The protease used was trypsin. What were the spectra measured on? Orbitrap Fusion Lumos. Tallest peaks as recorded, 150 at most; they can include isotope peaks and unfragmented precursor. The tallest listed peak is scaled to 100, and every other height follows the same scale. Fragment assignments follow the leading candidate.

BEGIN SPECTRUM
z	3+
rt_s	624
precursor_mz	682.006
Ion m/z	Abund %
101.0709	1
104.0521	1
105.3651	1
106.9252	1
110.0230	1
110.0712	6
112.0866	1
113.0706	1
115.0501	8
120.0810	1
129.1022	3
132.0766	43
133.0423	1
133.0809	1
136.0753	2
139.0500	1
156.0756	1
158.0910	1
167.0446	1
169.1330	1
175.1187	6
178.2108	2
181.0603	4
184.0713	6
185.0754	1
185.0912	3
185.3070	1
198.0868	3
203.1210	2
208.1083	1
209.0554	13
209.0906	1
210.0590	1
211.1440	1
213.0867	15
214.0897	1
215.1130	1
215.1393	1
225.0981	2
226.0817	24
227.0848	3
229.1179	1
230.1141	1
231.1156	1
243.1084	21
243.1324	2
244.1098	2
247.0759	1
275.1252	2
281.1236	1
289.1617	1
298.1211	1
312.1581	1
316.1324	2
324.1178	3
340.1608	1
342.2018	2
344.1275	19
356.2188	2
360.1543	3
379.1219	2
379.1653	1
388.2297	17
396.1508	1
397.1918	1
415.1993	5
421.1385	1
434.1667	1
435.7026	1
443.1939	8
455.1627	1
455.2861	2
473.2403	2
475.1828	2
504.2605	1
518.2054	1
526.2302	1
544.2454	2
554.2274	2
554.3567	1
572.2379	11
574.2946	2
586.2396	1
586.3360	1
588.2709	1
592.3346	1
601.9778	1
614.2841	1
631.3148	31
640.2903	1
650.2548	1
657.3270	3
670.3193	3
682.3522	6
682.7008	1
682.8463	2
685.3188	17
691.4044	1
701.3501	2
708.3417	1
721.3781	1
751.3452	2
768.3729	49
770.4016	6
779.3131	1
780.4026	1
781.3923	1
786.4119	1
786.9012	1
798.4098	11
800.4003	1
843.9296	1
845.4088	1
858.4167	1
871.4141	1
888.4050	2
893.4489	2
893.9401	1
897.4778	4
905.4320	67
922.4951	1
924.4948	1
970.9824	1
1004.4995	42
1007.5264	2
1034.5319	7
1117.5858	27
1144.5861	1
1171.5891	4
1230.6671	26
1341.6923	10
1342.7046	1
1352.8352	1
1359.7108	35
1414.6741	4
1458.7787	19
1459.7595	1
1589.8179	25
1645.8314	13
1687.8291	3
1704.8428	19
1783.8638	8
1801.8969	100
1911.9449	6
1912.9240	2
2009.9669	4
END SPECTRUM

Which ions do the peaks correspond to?
y16 1801.8969
y8 905.4320
y7 768.3729
y9 1004.4995
y12 1359.7108
y6 631.3148
y10 1117.5858
y11 1230.6671
y14 1589.8179
b2-17 226.0817
b2 243.1084
y13 1458.7787
int(PDM) 344.1275
y15 1704.8428
int(PDMVEL) 685.3188
y3 388.2297
int(PD) 213.0867
int(PDMVE) 572.2379
y12-18 1341.6923
int(PDMV) 443.1939
imm(H) 110.0712
y1 175.1187
y17-18 1911.9449
y15-17 1687.8291
b2-17+i 227.0848
int(PD-28) 185.0912
int(VEL) 342.2018
int(HH) 275.1252
y17-17 1912.9240
y5 574.2946
y7-17 751.3452
int(ELL) 356.2188
y8-17 888.4050
b2+i 244.1098
b2-18 225.0981
int(MV-28) 203.1210
int(DMVE) 475.1828
int(EL) 243.1324
int(VELL) 455.2861
int(MVEL) 473.2403
a2 215.1130
y2 289.1617
int(VE) 229.1179
int(PD)+i 214.0897
int(MV) 231.1156
y12-18+i 1342.7046
y14-18^2 786.4119
y14-17^2 786.9012
int(DM) 247.0759
int(EL-28) 215.1393
y6-17 614.2841
b3 340.1608
y13-17^2 721.3781
y1-17 158.0910
imm(Q) 101.0709
imm(M) 104.0521
imm(R-17) 112.0866

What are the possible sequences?
NQPDMVELLVHHGADVNR
Conf.: very high
Next best: -

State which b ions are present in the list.
b2 and b3.